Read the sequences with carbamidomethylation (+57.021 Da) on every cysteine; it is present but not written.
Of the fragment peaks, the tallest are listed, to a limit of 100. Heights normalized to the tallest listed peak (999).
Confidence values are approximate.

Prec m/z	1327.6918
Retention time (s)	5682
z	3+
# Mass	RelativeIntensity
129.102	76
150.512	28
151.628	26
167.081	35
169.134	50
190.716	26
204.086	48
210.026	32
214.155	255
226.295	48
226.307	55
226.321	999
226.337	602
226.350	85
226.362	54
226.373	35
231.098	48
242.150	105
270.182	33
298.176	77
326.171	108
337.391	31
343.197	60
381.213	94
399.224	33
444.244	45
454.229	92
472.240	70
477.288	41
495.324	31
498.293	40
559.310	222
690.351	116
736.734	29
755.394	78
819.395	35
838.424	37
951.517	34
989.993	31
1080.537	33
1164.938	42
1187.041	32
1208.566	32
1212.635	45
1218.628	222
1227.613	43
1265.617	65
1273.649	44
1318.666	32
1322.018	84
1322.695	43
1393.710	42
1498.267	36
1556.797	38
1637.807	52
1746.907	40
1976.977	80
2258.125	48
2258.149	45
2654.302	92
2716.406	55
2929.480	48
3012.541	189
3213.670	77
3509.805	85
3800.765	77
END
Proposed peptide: QITEPSITVPSIGLSAEPLAPKDQKDWFIEMPVESK (90%)
PTMs: none; Error: +1.1 ppm; Share of listed intensity explained: 35%; Bonds covered: 10 of 35; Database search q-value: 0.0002; Taxon: Rattus norvegicus; Neutral mass: 3980.054 Da
Ion assignments:
214.155,a2
559.310,y5
3012.541,y27
690.351,y6
326.171,b3-NH3
242.150,b2
454.229,b4-H2O
3509.805,y32
1322.018,prec-NH3^3
1976.977,y16
298.176,PSI internal
129.102,y1-H2O
472.240,b4
1265.617,y10
343.197,b3
2258.149,y19
444.244,y4-H2O
498.293,PSITV internal
1746.907,y32-NH3^2
1498.267,y27-NH3^2
819.395,y7
951.517,b9-H2O
399.224,PSIT internal

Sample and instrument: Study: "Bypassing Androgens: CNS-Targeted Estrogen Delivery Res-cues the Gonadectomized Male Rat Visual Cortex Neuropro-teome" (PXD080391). The biological material was derived from Rattus norvegicus. Sample conditions: strain: Brown Norway; material: visual cortex. Digestion of the proteins employed trypsin. What were the spectra measured on? Orbitrap Exploris 480.